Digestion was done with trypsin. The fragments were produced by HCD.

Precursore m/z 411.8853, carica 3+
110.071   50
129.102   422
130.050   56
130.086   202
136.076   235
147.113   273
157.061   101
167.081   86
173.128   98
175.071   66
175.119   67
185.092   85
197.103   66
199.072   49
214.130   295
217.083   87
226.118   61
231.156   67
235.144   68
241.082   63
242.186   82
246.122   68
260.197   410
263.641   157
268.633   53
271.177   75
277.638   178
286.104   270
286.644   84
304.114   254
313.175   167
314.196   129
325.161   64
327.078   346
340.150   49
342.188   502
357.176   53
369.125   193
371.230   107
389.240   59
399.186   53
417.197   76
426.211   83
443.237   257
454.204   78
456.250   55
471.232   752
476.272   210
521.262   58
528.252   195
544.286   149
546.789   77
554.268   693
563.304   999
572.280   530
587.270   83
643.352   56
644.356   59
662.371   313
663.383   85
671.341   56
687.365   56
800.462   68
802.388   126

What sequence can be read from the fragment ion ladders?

Neutral mass 1232.634 Da (precursor m/z 411.8853, 3+).

The y ions, taken from the C-terminus, build up from water plus a proton (19.018):
y1 147.113: +128.095 = K
y2 260.197: +113.084 = L/I
y3 389.240: +129.043 = E
y4 476.272: +87.032 = S
y5 563.304: +87.032 = S
y6 662.371: +99.067 = V
Step from the final y ion to the whole peptide (MH+): 571.27 = unidentified residues

The b series is read from the N-terminus and starts from a proton (1.007):
b2 214.130: +213.123 = a gap (could be G + R, or N + V, in either order)
b3 342.188: +128.058 = Q
b4 471.232: +129.044 = E
b5 572.280: +101.048 = T

Putting the steps together: (213.123 Da)QETVSSELK. This is not a full sequence. Leu and Ile weigh the same, so both are written L.

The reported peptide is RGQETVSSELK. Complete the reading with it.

RG weighs 213.123, for the gap of 213.123.
Calculated mass 1232.636 Da; observed 1232.634 Da.

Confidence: high
Ions assigned: 147.11 (y1), 260.20 (y2), 389.24 (y3), 476.27 (y4), 563.30 (y5), 662.37 (y6), 214.13 (b2), 342.19 (b3), 471.23 (b4), 572.28 (b5), 286.64 (b5^2), 129.10 (y1-H2O), 130.09 (y1-NH3), 242.19 (y2-H2O), 371.23 (y3-H2O), 644.36 (y6-H2O), 197.10 (b2-NH3), 325.16 (b3-NH3), 454.20 (b4-NH3), 554.27 (b5-H2O), 277.64 (b5-H2O^2), 314.20 (a3), 443.24 (a4), 544.29 (a5), 157.06 (internal SS-H2O), 175.07 (internal SS), 199.07 (internal SE-H2O), 217.08 (internal SE), 286.10 (internal SSE-H2O), 304.11 (internal SSE), 417.20 (internal ETVS)